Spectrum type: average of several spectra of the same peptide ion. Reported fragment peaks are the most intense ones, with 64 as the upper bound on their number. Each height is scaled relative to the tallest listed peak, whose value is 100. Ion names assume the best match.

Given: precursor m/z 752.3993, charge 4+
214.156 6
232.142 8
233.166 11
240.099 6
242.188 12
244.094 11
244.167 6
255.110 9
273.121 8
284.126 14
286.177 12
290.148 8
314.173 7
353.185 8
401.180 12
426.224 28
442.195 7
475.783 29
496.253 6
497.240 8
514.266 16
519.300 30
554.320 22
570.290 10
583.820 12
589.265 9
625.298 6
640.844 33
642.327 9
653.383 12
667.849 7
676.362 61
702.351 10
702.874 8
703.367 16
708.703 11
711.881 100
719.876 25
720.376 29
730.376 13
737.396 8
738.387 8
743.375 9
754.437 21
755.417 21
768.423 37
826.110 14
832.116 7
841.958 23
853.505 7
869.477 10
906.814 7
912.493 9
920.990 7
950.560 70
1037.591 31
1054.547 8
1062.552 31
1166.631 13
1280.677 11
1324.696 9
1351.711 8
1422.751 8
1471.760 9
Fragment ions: 232.14 -> y2 | 426.22 -> y4 | 554.32 -> y5 | 653.38 -> y6 | 754.44 -> y7 | 853.51 -> y8 | 950.56 -> y9 | 475.78 -> y9(2+) | 1280.68 -> y12 | 640.84 -> y12(2+) | 1351.71 -> y13 | 676.36 -> y13(2+) | 1422.75 -> y14 | 711.88 -> y14(2+) | 768.42 -> y15(2+) | 841.96 -> y16(2+) | 1062.55 -> y21(2+) | 708.70 -> y21(3+) | 869.48 -> y25(3+) | 273.12 -> b3 | 401.18 -> b4 | 514.27 -> b5 | 642.33 -> b6 | 755.42 -> b7 | 1037.59 -> b10 | 519.30 -> b10(2+) | 1166.63 -> b11 | 583.82 -> b11(2+) | 1324.70 -> b13 | 1471.76 -> b14 | 920.99 -> b18(2+) | 667.85 -> y13-NH3(2+) | 702.87 -> y14-H2O(2+) | 703.37 -> y14-NH3(2+) | 255.11 -> b3-H2O | 496.25 -> b5-H2O | 497.24 -> b5-NH3 | 625.30 -> b6-NH3 | 737.40 -> b7-H2O | 738.39 -> b7-NH3 | 242.19 -> internal LK | 244.09 -> internal NE | 284.13 -> internal PGE | 442.20 -> internal PGESA | 589.27 -> internal PGESAF
Best match: GSQQLQLKPGESAFIAANESPVTVKGHGR
Reliability: very strong
Alternatives: none
Modified residues: none | Monoisotopic mass: 3005.5683 Da | Matched intensity: 80% | Bonds covered: 21 of 28 | Protein: Mannose-6-phosphate isomerase (manA, P00946) | Organism: Escherichia coli

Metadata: The analysed material came from Escherichia coli. The peptide ions were fragmented by HCD.